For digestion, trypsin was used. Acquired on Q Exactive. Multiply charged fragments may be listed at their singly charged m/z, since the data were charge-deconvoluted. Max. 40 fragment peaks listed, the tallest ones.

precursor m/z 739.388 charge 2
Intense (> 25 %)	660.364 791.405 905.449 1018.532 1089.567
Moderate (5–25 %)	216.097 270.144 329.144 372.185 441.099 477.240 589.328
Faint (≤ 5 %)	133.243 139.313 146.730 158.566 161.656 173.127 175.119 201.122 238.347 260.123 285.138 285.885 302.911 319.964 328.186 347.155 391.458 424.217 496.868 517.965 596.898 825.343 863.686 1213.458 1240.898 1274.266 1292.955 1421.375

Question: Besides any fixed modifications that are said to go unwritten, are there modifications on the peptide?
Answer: No, none.

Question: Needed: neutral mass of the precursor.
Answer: Take the m/z, subtract 1.00728, multiply what remains by 2, and you get 1476.761 Da.

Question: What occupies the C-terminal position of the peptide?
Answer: R, that is, arginine.

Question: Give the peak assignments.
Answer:
* 175.12 = y(1) +R
* 589.33 = y(5)
* 660.36 = y(6) +A
* 791.41 = y(7) +M
* 905.45 = y(8) +N
* 1018.53 = y(9) +L
* 1089.57 = y(10) +A
* 201.12 = b(2) +IS
* 270.14 = b(3)-H2O
* 173.13 = a(2)
* 260.12 = int STA
* 328.19 = int EVV
* 347.16 = int SSTA

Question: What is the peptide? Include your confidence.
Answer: ISSTALNMASEVVR
Posterior probability: 0.99
Also possible: none found

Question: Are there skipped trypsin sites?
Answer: No missed cleavages.